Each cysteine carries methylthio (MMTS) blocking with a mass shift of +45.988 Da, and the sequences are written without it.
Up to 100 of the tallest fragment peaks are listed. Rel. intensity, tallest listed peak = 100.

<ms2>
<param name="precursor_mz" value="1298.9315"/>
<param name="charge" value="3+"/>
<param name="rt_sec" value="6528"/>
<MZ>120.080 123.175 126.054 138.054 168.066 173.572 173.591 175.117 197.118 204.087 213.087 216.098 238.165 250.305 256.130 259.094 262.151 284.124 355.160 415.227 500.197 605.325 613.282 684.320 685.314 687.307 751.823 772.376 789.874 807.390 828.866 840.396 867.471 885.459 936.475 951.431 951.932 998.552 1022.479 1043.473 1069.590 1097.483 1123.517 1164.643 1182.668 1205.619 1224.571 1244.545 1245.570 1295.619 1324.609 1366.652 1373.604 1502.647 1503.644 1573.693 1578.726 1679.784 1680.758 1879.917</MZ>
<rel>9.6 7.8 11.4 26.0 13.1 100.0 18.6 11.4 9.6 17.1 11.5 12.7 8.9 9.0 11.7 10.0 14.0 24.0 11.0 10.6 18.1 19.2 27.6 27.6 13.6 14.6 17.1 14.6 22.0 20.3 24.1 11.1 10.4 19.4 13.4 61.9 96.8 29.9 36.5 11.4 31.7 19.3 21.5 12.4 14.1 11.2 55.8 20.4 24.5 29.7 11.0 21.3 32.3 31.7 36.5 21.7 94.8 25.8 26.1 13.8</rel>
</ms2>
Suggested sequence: no peptide assigned
Measured neutral mass: 3893.773 Da

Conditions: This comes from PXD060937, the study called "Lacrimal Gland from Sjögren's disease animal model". Sample from Mus musculus. Experimental condition: material: lacrimal gland; strain: BALB/c; health: healthy control; time: 38 weeks of age; extract: urea lysate, S-Trap tryptic digest. The protease used was trypsin. Recorded with HCD fragmentation (instrument: Orbitrap Fusion ETD).